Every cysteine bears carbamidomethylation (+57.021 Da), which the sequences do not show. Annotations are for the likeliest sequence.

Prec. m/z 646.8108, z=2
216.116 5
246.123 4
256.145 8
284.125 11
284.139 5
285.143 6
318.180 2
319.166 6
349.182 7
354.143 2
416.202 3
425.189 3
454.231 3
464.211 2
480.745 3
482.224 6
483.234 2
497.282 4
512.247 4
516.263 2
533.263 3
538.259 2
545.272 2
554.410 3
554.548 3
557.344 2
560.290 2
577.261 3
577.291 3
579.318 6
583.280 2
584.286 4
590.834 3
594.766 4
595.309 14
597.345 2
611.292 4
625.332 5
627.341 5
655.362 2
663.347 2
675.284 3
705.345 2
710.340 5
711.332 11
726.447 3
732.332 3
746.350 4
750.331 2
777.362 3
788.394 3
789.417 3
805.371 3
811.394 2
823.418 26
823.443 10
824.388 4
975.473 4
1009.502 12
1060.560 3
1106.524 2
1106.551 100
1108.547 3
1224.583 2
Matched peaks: 319.17 y3 +GKD | 482.22 y4 +Y | 595.31 y5 +L | 710.34 y6 +D | 823.42 y7 +L | 1009.50 y8 +W | 1106.55 y9 +P | 611.29 y10²⁺ +D | 284.13 b3 +ADP | 583.28 b5 +WL | 811.39 b7 +DL | 464.21 y4-H2O | 577.29 y5-H2O | 545.27 y9-NH3²⁺ | 256.15 int(PW-CO) | 284.14 int(PW) | 512.25 int(DPWL) | 625.33 int(PWLDL) | 788.39 int(PWLDLY)
Candidate sequences:
1. ADPWLDLYGKD - near certain
Modified residues: none
Calculated mass: 1291.6085 Da
Precursor mass error: -1.1 ppm
Cleavages seen: 8 of 10
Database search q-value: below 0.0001
Protein: Zinc dependent phospholipase C/S1-P1 nuclease-family protein (CCNA_01183, A0A0H3C6P5)
Location: 332-342
Taxon: Caulobacter vibrioides
Neutral mass: 1291.607 Da

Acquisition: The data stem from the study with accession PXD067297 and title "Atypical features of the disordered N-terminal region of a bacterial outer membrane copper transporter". The sample was sourced from Caulobacter vibrioides NA1000. The digesting enzyme was trypsin. Mass spectrometer: timsTOF Pro.